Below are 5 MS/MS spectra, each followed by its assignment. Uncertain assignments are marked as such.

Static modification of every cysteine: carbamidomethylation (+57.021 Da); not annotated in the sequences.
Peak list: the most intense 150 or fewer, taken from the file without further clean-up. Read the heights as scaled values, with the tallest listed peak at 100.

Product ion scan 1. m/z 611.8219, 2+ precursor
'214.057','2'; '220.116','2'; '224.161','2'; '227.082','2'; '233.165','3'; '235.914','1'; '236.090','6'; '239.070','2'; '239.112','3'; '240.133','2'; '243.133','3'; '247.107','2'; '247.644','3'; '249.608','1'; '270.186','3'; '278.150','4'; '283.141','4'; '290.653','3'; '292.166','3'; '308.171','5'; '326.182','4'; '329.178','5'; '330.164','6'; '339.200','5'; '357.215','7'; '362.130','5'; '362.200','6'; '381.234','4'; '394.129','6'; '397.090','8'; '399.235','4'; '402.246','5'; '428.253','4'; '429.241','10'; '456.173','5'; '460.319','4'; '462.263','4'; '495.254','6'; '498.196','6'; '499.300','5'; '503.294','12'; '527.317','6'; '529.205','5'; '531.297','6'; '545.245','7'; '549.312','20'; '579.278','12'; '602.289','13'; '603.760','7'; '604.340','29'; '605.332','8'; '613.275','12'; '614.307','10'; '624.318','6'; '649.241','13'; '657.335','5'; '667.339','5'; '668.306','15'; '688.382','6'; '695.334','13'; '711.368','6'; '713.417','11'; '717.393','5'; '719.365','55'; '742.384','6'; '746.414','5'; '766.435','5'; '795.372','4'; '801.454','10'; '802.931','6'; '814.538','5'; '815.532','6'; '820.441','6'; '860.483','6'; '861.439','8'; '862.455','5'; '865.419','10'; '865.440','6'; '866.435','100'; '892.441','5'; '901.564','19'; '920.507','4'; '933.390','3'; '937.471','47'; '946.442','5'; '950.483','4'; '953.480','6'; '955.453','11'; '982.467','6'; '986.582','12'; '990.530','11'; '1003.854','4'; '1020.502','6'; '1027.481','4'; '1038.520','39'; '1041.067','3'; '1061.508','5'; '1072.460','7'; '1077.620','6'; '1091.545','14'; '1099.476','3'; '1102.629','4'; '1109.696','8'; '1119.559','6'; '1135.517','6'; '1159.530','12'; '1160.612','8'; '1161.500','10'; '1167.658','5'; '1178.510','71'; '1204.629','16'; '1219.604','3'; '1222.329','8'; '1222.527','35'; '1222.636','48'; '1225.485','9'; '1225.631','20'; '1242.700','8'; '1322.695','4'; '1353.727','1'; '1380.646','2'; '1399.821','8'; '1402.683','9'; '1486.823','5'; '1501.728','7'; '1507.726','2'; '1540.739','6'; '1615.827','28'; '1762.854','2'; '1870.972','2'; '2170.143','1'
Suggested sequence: LATAFDTTLGGR, near certain, 99%
Ions assigned: b4-H2O 339.20, b4 357.22, y4 402.25, y5 503.29, y6 604.34, y7 719.37, y8 866.44, y9 937.47, y10-H2O 1020.50, y10 1038.52, y11-H2O 1091.55, prec 1222.64

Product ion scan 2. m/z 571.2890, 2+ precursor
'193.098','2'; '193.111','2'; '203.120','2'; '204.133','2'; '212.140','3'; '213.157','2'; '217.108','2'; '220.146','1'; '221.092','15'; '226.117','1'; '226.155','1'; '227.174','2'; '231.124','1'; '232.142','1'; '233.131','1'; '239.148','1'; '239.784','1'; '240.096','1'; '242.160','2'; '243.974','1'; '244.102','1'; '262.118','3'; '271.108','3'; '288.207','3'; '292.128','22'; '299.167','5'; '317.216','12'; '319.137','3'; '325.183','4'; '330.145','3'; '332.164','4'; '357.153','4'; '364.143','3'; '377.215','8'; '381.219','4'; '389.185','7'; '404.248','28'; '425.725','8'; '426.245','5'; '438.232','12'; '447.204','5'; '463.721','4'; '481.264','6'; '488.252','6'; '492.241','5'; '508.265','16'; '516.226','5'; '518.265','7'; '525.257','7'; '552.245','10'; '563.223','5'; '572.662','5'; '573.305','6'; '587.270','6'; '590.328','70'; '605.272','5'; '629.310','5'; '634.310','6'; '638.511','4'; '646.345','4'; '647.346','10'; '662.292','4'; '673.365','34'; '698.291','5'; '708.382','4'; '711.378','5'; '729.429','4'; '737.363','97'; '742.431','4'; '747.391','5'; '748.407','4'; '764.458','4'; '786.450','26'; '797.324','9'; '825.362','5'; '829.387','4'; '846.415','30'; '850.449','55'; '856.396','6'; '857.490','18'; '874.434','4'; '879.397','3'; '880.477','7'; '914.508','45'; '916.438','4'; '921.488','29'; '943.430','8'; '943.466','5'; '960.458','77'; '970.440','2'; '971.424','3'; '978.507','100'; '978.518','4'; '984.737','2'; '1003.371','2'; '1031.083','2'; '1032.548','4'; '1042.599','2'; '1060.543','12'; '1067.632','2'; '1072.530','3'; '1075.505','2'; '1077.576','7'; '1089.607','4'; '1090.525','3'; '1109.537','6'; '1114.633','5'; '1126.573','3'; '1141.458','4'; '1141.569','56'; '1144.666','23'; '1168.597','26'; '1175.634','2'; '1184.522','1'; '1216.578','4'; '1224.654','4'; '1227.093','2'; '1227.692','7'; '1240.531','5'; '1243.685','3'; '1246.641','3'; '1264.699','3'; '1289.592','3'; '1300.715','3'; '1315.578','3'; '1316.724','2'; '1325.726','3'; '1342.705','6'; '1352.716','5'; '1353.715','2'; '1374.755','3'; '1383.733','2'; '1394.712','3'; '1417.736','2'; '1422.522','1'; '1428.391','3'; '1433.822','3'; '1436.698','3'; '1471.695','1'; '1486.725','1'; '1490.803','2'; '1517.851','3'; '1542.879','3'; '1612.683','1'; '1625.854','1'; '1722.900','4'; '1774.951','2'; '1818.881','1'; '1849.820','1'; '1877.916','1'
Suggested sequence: YGALM[Oxidation]WSLGK, near certain, 99%
Ions assigned: a2 193.10, y2 204.13, b2 221.09, b3 292.13, y3 317.22, internal ALM[Oxidation] 332.16, internal GALM[Oxidation] 389.19, y4 404.25, y7++ 425.73, internal LM[Oxidation]W 447.20, b5-CH4SO 488.25, b5 552.25, y5-NH3 573.31, y5 590.33, y6-CH4SO 673.37, y6 737.36, y7-CH4SO 786.45, b7 825.36, y7 850.45, y8-CH4SO 857.49, y9-CH4SO 914.51, y8 921.49, y9 978.51, prec 1141.57

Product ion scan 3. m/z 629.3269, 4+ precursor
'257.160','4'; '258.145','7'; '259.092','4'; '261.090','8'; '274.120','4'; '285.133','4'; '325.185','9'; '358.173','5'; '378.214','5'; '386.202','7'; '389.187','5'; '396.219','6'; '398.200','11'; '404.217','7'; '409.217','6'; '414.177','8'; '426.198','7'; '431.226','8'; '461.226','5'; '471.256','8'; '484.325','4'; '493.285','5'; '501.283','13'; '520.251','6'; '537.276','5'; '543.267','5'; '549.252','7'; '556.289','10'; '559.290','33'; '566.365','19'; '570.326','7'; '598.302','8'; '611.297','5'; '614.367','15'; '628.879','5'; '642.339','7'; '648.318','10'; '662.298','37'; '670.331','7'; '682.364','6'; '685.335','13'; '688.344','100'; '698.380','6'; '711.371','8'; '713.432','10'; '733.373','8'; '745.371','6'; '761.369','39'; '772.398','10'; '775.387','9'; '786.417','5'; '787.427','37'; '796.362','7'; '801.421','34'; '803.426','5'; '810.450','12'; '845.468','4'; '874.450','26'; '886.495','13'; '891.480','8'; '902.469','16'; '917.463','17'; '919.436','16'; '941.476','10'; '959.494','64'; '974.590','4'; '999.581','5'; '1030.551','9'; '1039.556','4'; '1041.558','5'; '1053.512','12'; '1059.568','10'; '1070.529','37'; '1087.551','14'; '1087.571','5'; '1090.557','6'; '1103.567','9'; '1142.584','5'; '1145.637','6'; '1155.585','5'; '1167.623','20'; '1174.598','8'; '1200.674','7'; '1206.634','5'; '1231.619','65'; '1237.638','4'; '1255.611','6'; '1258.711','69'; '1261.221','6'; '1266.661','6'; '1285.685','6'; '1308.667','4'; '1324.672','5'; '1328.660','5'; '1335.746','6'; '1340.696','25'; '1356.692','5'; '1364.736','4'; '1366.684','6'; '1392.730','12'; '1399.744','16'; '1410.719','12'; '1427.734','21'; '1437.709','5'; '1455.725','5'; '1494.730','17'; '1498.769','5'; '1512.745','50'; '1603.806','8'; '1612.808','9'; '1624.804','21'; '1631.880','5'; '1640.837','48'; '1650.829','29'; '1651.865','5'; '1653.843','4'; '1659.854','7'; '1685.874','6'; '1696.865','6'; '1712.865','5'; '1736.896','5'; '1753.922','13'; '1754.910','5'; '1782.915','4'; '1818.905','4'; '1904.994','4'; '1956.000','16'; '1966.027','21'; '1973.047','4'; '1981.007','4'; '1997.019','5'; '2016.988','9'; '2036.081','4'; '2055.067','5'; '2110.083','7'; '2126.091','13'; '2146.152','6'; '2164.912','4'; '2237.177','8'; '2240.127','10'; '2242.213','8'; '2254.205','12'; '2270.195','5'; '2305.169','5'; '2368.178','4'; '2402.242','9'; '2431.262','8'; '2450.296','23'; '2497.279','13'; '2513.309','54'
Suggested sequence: AMKAVCVLKGDGPVQGTIHFEQK at M+1, very likely, 90%
Ions assigned: y2-H2O 257.16, y2-NH3 258.15, internal PVQ 325.19, internal KGDG 358.17, y3-H2O 386.20, y3 404.22, internal GTIH 409.22, internal HFE 414.18, b5 501.28, y11++ 642.34, y5-H2O 670.33, y5 688.34, y6 801.42, y7 902.47, y8-H2O 941.48, y8 959.49, b10-NH3 1041.56, y9-NH3 1070.53, y9 1087.55, b11-H2O 1155.59, y11-NH3 1266.66, y12 1340.70, y13-H2O 1437.71, y13 1455.73, y14-H2O 1494.73, y14 1512.75, y15 1640.84, b17 1712.87, y16-NH3 1736.90, y16 1753.92, b20 2110.08, prec 2513.31

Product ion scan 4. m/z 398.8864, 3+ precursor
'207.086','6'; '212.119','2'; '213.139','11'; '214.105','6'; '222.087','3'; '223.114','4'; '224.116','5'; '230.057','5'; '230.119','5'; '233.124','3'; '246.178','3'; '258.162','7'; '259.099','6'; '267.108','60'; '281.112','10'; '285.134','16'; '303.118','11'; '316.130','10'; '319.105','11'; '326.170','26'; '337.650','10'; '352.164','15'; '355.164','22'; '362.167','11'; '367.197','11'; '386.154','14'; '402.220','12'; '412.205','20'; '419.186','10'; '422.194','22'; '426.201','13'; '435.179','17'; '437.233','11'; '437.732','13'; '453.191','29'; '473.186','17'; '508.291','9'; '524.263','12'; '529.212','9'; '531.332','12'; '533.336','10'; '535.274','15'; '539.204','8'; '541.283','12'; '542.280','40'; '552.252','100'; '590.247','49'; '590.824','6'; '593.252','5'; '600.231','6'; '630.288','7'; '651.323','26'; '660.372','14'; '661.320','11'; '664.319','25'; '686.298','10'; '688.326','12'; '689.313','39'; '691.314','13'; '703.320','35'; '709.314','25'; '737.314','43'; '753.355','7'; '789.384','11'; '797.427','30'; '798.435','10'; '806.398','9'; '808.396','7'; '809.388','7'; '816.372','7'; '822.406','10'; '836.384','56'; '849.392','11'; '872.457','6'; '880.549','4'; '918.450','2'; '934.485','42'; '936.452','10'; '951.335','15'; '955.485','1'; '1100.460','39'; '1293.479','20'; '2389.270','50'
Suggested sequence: LFHHEWVVK, likely, 80%
Ions assigned: y2 246.18, y4 531.33, b4 535.27, y8++ 541.28, y5 660.37, b5 664.32, y6 797.43, y6 isotope 798.44, y7 934.49

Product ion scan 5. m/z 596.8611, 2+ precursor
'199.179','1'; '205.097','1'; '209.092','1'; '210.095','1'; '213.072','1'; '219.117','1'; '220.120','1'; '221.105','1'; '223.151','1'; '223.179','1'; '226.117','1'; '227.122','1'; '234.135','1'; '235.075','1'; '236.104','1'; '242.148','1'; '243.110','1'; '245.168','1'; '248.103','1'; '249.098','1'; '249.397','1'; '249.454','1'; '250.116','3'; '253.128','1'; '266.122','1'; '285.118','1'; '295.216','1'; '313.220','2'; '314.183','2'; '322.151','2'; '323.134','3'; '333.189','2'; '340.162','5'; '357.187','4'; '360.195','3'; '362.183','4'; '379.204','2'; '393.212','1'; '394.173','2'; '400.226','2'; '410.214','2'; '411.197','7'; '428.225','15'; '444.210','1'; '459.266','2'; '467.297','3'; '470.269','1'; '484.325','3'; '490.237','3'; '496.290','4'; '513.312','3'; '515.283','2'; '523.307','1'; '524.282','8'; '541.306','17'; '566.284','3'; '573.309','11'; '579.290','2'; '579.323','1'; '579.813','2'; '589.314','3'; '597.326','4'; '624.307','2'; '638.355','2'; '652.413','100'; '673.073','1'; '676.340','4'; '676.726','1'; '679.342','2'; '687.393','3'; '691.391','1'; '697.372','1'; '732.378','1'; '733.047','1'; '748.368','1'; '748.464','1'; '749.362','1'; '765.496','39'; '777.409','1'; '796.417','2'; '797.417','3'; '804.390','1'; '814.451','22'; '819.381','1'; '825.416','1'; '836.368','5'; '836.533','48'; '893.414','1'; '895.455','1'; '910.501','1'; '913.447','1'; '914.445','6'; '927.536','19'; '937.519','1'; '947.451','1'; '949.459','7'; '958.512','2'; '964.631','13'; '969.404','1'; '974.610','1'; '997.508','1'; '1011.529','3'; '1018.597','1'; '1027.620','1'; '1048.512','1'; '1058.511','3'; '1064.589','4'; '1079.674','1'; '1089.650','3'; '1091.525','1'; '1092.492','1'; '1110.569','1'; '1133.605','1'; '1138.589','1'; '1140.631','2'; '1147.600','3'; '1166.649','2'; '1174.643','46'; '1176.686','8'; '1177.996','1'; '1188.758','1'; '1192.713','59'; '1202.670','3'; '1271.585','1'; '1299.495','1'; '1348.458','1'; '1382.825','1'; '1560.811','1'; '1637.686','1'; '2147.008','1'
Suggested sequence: no peptide assigned

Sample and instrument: Species sampled: Mus musculus. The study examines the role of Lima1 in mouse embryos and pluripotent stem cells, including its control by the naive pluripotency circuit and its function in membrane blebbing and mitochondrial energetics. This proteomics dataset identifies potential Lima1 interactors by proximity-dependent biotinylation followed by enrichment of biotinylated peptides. Proximity-biotinylated lysates (1 mg) digested with LysC/trypsin; biotinylated peptides enriched with anti-biotin antibody beads; C18 Stage tips; nanoElute C18 90 min gradient; timsTOF Pro positive mode PASEF. Protein cleavage by trypsin. Instrument: timsTOF Pro. Note that fragments of known charge are reported as if singly charged.